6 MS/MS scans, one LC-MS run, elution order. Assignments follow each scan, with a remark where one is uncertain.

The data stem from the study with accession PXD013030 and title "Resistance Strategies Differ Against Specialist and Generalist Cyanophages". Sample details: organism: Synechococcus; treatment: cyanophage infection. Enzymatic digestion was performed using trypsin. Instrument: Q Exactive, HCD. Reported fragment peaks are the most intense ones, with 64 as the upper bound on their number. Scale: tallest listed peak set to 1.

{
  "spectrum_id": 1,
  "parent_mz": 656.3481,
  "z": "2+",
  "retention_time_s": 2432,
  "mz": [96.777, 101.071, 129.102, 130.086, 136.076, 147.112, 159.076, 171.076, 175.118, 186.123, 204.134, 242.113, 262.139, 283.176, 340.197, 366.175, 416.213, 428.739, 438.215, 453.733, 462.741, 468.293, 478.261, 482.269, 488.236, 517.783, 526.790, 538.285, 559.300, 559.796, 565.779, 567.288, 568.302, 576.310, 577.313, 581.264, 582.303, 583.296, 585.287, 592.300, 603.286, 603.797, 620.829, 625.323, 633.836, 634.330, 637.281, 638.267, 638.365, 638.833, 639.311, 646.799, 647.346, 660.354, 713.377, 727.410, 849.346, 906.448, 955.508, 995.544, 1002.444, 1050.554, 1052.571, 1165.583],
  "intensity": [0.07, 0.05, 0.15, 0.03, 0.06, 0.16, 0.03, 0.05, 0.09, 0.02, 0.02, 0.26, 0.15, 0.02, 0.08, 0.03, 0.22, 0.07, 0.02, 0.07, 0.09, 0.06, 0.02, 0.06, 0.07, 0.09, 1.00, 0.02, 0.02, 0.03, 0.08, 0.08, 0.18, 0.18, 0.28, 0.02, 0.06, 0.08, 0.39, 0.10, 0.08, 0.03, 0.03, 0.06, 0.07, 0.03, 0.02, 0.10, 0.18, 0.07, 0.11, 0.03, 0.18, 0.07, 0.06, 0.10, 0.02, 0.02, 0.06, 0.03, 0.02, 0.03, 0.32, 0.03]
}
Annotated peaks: 147.112 y1 +K; 262.139 y2 +D; 488.236 y4 +PE; 585.287 y5 +P; 713.377 y6 +K; 955.508 y8 +GK(cam); 478.261 y8^2; 1052.571 y9 +P; 526.790 y9^2; 577.313 y10^2 +T; 620.829 y11^2 +S; 159.076 b2 +AS; 727.410 b7; 1050.554 b10 +PPE; 1165.583 b11 +D; 583.296 b11^2; 129.102 y1-H2O; 130.086 y1-NH3; 517.783 y9-H2O^2; 568.302 y10-H2O^2; 242.113 b3-H2O; 647.346 prec-H2O^2; 340.197 internal-PGK(cam); 468.293 internal-PGK(cam)K
Peptide call: ASTPGK(cam)KPPEDK
Match confidence: 70%
Close rivals: none
Precursor neutral mass: 1310.682 Da

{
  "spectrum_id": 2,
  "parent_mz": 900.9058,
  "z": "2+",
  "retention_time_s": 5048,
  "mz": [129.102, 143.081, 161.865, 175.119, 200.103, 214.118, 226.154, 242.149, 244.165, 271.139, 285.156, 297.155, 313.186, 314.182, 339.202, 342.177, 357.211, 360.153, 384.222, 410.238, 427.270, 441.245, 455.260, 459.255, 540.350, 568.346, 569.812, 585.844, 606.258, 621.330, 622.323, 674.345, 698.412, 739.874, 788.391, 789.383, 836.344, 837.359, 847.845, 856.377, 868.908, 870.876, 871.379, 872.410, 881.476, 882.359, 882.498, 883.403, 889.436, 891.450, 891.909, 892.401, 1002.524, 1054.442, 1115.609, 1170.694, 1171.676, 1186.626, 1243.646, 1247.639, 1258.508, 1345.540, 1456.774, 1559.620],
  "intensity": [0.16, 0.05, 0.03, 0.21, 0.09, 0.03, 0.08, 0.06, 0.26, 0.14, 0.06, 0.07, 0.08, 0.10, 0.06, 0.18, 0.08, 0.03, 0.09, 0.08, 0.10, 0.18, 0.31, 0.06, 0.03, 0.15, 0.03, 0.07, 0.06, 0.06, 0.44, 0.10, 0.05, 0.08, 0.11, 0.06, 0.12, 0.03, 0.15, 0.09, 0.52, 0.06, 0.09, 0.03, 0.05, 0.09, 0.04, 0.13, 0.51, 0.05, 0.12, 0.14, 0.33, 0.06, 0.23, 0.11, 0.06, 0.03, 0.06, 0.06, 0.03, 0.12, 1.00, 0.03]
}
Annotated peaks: 175.119 y1 +R; 1054.442 y9; 1258.508 y11 +GM(ox); 1345.540 y12 +S; 1559.620 y14 +DV; 357.211 b3 +KLD; 339.202 b3-H2O; 868.908 prec-CH4SO^2; 891.909 prec-H2O^2; 892.401 prec-NH3^2
Peptide call: KLDVSGM(ox)SGNTM(diox)EIDR
Match confidence: 40%
Close rivals: none
Precursor neutral mass: 1799.797 Da

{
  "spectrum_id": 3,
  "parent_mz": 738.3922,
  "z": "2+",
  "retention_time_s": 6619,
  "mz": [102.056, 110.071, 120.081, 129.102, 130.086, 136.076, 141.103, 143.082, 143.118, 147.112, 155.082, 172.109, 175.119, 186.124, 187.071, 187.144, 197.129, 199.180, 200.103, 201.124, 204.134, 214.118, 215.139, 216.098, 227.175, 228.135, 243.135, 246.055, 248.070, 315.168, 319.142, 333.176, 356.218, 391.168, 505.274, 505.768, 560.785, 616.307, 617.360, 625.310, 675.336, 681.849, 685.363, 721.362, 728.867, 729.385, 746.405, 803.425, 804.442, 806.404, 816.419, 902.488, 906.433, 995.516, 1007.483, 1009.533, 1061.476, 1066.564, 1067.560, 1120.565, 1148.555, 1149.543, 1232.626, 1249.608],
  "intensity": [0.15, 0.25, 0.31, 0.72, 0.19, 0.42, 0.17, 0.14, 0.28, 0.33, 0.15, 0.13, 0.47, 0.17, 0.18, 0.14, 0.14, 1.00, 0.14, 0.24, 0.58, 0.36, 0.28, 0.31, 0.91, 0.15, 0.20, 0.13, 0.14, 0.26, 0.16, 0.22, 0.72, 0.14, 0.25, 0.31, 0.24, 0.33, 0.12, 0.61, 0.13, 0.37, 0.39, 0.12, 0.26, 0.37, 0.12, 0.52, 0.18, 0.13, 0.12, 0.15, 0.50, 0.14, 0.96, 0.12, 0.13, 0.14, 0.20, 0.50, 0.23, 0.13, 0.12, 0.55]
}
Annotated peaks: 147.112 y1 +K; 204.134 y2 +G; 333.176 y3 +E; 617.360 y5 +K(cam)V; 746.405 y6 +E; 906.433 y7 +C(cam); 1007.483 y8 +T; 1120.565 y9 +L; 560.785 y9^2; 1249.608 y10 +E; 625.310 y10^2; 681.849 y11^2 +L; 227.175 b2 +LL; 356.218 b3 +E; 129.102 y1-H2O; 130.086 y1-NH3; 186.124 y2-H2O; 315.168 y3-H2O; 616.307 y10-H2O^2; 199.180 a2; 729.385 prec-H2O^2; 187.071 internal-EG; 187.144 internal-LT-CO; 197.129 internal-LT-H2O; 215.139 internal-LT; 243.135 internal-LE; 102.056 imm E
Peptide call: LLELTC(cam)EK(cam)VEGK
Match confidence: 70%
Close rivals: none
Precursor neutral mass: 1474.770 Da

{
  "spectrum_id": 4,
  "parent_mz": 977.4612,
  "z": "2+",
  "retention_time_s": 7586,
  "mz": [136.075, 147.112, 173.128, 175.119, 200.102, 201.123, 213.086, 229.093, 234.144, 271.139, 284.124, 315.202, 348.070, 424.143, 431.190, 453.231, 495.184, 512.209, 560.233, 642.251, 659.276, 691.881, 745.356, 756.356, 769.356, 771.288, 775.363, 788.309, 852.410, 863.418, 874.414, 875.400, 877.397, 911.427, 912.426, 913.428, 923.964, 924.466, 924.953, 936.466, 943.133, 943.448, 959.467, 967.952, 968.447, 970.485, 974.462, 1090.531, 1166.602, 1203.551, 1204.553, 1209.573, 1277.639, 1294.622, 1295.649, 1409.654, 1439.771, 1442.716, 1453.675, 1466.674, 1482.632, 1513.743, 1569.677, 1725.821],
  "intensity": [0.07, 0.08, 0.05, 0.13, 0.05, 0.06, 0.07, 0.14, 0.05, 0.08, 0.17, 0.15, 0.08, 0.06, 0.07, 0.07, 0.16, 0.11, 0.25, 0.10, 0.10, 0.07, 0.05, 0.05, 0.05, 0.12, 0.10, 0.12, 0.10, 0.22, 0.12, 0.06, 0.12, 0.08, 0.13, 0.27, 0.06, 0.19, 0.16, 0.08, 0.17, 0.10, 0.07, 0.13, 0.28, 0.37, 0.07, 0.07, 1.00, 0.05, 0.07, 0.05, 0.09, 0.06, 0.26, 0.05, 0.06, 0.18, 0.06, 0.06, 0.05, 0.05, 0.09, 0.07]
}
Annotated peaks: 147.112 y1 +K; 234.144 y2 +S; 775.363 y7; 1294.622 y11; 1409.654 y12 +N(deam); 1466.674 y13 +G; 769.356 y14^2 +A; 877.397 y16^2 +SE; 201.123 b2 +SL; 173.128 a2; 968.447 prec-H2O^2; 136.075 imm Y
Peptide call: SLSEAGN(deam)KYEVSGFSYSK
Match confidence: 95%
Close rivals: none
Mods: deamidation on N7
Monoisotopic mass: 1952.9004 Da
Precursor neutral mass: 1952.908 Da

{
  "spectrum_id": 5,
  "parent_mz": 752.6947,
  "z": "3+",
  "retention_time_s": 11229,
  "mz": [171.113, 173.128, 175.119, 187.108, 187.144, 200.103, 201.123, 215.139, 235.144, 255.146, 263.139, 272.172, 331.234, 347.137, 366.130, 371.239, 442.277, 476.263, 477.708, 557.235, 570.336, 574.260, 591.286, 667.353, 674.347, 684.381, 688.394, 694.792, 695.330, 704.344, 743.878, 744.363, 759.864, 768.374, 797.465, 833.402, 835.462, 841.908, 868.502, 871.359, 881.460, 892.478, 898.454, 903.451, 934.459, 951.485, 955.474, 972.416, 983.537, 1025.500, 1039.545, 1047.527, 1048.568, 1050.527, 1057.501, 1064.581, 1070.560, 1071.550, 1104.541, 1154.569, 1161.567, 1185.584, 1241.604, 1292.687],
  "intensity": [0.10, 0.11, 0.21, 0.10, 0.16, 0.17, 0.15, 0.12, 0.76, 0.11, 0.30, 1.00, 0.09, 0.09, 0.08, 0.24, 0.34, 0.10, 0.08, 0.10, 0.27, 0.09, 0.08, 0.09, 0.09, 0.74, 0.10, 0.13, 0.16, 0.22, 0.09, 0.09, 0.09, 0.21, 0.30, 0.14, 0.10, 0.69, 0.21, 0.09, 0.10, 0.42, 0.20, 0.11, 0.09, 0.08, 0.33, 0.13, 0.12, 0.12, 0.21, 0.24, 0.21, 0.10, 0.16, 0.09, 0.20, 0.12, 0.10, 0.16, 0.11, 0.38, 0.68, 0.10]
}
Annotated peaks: none made
Peptide call: unknown
Precursor neutral mass: 2255.062 Da

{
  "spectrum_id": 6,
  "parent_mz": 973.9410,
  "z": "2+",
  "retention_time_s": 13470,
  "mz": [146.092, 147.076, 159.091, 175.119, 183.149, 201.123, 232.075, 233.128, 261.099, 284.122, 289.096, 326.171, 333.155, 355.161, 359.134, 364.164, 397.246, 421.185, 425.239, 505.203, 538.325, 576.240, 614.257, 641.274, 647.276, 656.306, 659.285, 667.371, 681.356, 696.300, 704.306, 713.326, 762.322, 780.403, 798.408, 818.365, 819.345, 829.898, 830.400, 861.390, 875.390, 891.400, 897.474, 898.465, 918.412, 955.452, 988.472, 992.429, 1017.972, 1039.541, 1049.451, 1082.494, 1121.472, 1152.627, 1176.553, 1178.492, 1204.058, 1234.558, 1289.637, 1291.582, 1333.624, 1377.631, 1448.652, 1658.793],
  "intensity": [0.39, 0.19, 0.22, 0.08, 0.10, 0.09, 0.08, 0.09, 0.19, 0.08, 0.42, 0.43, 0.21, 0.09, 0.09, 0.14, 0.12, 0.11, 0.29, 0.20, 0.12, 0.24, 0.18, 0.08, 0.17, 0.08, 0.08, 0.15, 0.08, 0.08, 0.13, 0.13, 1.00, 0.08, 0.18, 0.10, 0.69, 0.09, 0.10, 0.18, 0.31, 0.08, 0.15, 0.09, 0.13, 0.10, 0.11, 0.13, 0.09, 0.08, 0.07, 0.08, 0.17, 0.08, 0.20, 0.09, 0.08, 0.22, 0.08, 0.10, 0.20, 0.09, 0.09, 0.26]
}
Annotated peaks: 364.164 y3 +GC(cam)K; 762.322 y6 +PWD; 861.390 y7 +V; 992.429 y8 +M; 1121.472 y9 +E; 1234.558 y10 +L; 1333.624 y11 +V; 1448.652 y12 +D; 1658.793 y14 +PL; 829.898 y14^2; 289.096 b2 +(cam)-AC(cam); 614.257 b5 +PLD; 713.326 b6 +V; 955.452 b8 +LE; 261.099 a2; 326.171 internal-PLD; 359.134 internal-WDG; 425.239 internal-PLDV; 538.325 internal-PLDVL; 159.091 imm W; 830.400 y14^2 iso1
Peptide call: (cam)-AC(cam)PLDVLEMVPWDGC(cam)K
Match confidence: 80%
Close rivals: none
Precursor neutral mass: 1945.867 Da